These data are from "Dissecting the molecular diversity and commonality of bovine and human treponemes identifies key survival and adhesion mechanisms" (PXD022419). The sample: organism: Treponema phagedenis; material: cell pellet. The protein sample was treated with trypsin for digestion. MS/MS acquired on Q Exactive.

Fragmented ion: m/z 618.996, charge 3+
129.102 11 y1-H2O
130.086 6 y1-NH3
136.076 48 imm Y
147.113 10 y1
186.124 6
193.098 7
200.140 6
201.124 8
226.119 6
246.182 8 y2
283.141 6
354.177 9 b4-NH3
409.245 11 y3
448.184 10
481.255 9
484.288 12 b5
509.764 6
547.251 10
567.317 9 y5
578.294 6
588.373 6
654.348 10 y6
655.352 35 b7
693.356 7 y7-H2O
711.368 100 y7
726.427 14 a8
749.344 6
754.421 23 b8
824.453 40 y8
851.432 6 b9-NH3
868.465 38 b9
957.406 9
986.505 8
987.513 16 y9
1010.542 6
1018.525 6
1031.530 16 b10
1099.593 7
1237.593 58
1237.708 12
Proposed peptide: AGGK(+57.02)IGNVNYLGSGTYVK [uncertain]; (+57.02)-AGGKIGNVNYLGSGTYVK [outside chance]
Same sequence; the site is what is uncertain.